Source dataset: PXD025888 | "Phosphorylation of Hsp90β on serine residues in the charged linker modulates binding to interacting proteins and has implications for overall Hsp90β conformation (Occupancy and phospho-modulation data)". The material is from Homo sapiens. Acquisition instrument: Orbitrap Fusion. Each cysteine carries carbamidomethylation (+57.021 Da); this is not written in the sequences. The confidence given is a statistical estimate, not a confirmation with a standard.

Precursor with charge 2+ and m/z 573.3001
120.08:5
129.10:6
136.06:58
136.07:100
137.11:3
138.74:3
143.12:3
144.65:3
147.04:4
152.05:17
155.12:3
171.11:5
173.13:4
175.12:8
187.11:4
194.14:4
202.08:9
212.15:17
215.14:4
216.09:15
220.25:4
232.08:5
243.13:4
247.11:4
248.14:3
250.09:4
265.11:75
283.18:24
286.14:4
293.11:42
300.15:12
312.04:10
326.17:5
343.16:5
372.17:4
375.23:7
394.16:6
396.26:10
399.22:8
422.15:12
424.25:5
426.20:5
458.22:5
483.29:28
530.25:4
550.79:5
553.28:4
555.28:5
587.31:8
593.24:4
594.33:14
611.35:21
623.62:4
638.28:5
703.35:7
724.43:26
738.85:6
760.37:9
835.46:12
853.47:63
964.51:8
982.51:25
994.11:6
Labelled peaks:
155.12	y1+
212.15	y2+
283.18	y3+
396.26	y4+
483.29	y5+
611.35	y6+
724.43	y7+
853.47	y8+
982.51	y9+
293.11	b2+
422.15	b3+
137.11	y1-H2O+
194.14	y2-H2O+
594.33	y6-NH3+
835.46	y8-H2O+
964.51	y9-H2O+
265.11	a2+
394.16	a3+
215.14	internal EL-CO
243.13	internal EL
372.17	internal EEL
458.22	internal ELQS
136.07	immonium Y
Ranking:
1) YEELQSLAGK(+8)	99%
Modified residues: a heavy SILAC label on K10
Calculated mass: 1144.5856 Da
Error: +0.1 ppm
Intensity explained: 64%
Protein match: Keratin, type II cytoskeletal 8 (KRT8, P05787)
Protein positions: 286-295
Taxon: Homo sapiens